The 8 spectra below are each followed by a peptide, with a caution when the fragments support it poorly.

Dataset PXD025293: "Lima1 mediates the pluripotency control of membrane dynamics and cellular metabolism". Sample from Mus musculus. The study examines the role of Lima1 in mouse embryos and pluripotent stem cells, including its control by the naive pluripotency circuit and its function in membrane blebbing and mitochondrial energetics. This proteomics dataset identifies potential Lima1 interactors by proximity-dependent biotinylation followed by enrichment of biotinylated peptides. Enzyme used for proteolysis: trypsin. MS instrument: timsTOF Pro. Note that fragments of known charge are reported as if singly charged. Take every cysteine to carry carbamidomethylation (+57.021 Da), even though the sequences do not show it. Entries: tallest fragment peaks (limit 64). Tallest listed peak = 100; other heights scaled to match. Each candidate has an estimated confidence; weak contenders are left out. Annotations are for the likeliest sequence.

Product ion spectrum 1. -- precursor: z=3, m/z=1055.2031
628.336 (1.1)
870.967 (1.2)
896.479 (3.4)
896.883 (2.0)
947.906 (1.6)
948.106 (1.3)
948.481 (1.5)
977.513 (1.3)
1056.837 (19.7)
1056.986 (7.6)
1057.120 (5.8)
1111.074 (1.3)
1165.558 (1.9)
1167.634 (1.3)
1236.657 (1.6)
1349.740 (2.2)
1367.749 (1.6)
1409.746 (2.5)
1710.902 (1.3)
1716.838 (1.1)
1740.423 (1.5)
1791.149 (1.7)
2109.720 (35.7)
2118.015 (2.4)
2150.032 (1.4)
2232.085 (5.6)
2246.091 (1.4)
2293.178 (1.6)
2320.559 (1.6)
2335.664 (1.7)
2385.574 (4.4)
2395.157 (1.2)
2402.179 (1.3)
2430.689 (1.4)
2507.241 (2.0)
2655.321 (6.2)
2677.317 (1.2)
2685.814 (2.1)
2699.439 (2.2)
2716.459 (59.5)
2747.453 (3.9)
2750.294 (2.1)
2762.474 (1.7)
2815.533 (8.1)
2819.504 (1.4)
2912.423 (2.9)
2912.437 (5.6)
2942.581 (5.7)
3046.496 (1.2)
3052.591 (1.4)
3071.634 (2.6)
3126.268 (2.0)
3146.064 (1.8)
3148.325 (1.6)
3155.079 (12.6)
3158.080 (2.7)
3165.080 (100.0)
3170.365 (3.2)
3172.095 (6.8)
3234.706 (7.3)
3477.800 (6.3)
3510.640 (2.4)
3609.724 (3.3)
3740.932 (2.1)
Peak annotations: no assignments
Ranked matches: no reliable match

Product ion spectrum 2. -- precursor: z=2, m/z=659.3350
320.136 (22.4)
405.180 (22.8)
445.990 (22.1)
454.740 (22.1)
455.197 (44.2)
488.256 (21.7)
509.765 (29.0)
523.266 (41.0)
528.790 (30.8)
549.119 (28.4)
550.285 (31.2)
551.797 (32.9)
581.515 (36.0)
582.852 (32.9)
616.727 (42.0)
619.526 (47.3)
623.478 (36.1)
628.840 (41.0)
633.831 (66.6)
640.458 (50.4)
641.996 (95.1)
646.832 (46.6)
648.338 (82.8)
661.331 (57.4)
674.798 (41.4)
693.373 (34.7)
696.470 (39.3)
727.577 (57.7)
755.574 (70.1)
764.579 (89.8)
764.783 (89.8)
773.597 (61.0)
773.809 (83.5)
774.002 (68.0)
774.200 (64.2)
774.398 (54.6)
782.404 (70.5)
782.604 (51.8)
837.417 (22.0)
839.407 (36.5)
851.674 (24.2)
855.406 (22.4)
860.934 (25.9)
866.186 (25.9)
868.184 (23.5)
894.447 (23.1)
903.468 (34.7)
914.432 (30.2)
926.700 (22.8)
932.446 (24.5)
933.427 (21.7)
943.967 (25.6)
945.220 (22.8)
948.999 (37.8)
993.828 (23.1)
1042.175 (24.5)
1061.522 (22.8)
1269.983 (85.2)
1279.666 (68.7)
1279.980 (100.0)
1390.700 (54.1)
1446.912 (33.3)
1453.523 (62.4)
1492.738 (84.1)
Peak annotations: no assignments
Ranked matches: none found

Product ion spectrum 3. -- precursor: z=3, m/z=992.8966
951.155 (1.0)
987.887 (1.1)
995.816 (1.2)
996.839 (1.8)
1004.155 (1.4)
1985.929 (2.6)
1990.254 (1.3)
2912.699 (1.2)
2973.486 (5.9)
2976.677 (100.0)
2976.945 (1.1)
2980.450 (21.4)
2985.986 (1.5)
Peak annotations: no assignments
Ranked matches: no reliable match

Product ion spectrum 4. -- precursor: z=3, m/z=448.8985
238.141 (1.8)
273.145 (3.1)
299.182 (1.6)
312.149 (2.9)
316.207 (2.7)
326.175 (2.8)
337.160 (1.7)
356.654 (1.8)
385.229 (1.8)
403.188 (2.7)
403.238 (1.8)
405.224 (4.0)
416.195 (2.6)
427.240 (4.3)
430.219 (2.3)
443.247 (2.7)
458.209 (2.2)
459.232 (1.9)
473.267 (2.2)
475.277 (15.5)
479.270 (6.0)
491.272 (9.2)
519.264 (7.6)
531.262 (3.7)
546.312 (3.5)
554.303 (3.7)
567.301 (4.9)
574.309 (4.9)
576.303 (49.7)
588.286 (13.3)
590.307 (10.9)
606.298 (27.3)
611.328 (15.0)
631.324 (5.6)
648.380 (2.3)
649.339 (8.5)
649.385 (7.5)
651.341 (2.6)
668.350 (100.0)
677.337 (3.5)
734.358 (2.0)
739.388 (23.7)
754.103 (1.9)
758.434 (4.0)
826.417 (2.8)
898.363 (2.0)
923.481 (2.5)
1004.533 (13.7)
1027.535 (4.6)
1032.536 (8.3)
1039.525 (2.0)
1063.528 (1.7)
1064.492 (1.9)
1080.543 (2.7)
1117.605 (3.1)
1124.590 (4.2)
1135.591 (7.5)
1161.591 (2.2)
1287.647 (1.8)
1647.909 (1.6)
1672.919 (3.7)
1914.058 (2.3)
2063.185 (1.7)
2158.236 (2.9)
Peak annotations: no assignments
Ranked matches: unknown

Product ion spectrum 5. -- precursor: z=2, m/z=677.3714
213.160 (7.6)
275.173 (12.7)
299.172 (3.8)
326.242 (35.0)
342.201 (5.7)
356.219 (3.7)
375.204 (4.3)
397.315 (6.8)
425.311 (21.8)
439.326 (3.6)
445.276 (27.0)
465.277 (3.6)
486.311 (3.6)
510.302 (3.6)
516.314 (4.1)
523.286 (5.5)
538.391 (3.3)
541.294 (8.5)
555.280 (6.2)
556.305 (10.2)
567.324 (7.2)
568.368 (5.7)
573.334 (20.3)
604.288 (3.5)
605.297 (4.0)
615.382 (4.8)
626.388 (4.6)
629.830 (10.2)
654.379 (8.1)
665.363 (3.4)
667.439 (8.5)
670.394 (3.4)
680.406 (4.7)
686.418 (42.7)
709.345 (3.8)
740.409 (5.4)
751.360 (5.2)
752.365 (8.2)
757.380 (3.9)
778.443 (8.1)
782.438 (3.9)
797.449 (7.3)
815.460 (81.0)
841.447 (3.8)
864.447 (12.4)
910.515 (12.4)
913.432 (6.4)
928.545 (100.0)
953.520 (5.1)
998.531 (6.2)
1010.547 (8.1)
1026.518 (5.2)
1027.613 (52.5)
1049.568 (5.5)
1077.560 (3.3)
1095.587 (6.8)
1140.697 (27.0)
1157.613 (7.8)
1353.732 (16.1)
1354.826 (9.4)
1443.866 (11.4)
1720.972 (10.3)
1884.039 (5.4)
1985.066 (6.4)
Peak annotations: no assignments
Ranked matches: no reliable match

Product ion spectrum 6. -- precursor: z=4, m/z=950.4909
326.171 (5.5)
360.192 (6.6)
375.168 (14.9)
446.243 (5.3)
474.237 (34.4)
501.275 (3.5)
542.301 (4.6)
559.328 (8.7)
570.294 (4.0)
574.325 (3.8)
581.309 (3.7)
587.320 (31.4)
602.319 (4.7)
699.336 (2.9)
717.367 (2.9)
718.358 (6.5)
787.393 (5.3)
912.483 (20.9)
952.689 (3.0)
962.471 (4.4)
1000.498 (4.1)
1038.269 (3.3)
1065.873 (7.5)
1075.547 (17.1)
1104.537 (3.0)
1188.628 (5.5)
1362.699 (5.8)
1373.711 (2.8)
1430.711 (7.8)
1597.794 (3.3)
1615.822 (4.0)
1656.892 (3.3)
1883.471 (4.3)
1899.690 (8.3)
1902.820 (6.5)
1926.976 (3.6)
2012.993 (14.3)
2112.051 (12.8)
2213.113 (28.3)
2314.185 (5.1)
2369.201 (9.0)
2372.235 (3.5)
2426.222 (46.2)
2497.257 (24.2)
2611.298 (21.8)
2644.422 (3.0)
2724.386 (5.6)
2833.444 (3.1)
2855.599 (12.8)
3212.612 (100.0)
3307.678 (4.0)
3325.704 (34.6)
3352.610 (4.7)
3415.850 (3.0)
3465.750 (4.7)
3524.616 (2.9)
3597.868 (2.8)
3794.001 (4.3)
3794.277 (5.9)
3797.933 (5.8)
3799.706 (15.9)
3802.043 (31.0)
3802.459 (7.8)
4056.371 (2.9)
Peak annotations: 581.309 -> y_5, 718.358 -> y_6 +H, 1615.822 -> y_13, 2012.993 -> y_16 +SYF, 2112.051 -> y_17 +V, 2213.113 -> y_18 +T, 2369.201 -> y_20 +GV, 2426.222 -> y_21 +G, 2497.257 -> y_22 +A, 2611.298 -> y_23 +N, 2724.386 -> y_24 +L, 1362.699 -> y_24^2, 3212.612 -> y_28, 3325.704 -> y_29 +I, 375.168 -> b_3 +NIM(ox), 474.237 -> b_4 +V, 587.320 -> b_5 +I, 912.483 -> b_8 +PDL, 1075.547 -> b_9 +Y, 1188.628 -> b_10 +L, 1373.711 -> b_12 +NA, 3307.678 -> y_29-H2O, 570.294 -> b_5-NH3, 446.243 -> a_4, 559.328 -> a_5, 326.171 -> int. IPD, 360.192 -> int. IM(ox)V, 602.319 -> int. PDLYL
Ranked matches:
1. NIM(ox)VIPDLYLNAGGVTVSYFEWLKNLNHVSYGR | 90%

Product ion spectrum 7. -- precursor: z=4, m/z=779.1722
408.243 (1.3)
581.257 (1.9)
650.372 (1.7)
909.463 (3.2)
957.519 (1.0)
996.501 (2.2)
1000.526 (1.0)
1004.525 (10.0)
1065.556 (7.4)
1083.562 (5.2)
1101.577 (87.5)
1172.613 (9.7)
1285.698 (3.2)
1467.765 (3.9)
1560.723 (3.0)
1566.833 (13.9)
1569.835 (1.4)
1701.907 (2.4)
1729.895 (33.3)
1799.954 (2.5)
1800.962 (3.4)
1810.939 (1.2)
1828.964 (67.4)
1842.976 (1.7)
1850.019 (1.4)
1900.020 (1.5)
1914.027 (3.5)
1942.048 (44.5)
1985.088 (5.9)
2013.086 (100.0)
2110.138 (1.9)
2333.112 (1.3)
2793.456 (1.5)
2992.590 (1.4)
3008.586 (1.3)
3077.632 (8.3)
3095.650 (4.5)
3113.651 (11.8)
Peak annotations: no assignments
Ranked matches: unknown

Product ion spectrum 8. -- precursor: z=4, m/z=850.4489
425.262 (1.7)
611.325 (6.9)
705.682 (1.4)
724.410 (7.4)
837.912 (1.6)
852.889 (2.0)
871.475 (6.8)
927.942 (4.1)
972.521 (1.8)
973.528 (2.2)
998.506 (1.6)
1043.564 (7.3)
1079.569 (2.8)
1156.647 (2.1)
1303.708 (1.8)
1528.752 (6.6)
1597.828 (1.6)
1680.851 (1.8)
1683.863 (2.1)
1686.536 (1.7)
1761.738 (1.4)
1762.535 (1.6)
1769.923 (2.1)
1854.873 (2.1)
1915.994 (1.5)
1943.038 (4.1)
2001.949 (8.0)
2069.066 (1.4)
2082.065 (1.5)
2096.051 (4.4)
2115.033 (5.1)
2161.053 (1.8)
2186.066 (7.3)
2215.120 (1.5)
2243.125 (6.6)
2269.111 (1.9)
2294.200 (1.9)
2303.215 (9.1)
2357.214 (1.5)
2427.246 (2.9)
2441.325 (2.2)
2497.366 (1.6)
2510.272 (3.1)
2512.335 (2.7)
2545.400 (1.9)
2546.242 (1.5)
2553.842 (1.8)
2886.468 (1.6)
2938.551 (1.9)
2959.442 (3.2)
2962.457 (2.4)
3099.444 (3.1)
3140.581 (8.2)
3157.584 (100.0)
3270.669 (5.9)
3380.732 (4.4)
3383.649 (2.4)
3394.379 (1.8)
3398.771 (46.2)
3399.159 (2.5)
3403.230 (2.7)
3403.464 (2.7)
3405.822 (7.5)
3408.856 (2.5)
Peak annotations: 425.262 -> y_3 +HIR, 611.325 -> y_5 +AD, 724.410 -> y_6 +I, 871.475 -> y_7 +F, 972.521 -> y_8 +T, 1043.564 -> y_9 +A, 1156.647 -> y_10 +I, 1303.708 -> y_11 +F, 3157.584 -> y_26, 3270.669 -> y_27 +I, 1769.923 -> b_15, 2096.051 -> b_17 +YY, 2243.125 -> b_18 +F, 2427.246 -> b_20 +IA, 3140.581 -> y_26-NH3, 2510.272 -> b_21-H2O, 2215.120 -> a_18, 3398.771 -> parent, 973.528 -> y_8 isotope
Ranked matches:
1. KIPVVFRLQEGYDHSYYFIATFIADHIR | 90%